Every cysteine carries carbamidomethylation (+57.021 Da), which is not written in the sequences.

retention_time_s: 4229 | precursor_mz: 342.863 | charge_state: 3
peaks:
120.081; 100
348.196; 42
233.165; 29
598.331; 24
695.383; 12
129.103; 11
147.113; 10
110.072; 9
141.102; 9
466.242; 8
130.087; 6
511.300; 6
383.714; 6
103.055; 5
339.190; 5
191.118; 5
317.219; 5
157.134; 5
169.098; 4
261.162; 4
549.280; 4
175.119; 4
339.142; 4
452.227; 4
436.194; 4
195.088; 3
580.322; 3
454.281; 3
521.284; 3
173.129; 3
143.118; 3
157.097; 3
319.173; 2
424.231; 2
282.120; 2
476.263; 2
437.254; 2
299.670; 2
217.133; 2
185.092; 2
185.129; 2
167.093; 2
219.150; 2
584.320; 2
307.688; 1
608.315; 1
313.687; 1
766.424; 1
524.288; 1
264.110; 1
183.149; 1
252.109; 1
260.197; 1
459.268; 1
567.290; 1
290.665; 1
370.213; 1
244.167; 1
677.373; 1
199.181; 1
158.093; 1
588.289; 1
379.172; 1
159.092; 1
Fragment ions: y1+ (147.11), y2+ (260.20), y3+ (317.22), y4+ (454.28), y5+ (511.30), y6+ (598.33), y6++ (299.67), y7+ (695.38), y7++ (348.20), y8+ (766.42), y8++ (383.71), b2+ (261.16), y1-H2O+ (129.10), y1-NH3+ (130.09), y4-NH3+ (437.25), y6-H2O+ (580.32), y6-H2O++ (290.67), y7-H2O+ (677.37), y7-H2O++ (339.19), a2+ (233.17), internal AP-CO (141.10), internal PS-CO (157.10), internal IA-CO (157.13), internal GH-CO (167.09), internal AP (169.10), internal PS (185.09), internal IA (185.13), internal GH (195.09), internal GHG (252.11), internal SGH-H2O (264.11), internal SGH (282.12), internal SGHG (339.14), internal PSGH (379.17), internal PSGHG (436.19), internal PSGHGL (549.28), immonium H (110.07), immonium F (120.08)
Plausible peptides:
1. FIAPSGHGLK [0.99]
Calculated mass: 1025.5658 Da
Protein: Septin-7 (SEPTIN7, Q16181)
Position in protein: 164-173
Taxon: Homo sapiens
Neutral mass: 1025.567 Da

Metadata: The sample was taken from Homo sapiens. Fragmentation mode: HCD.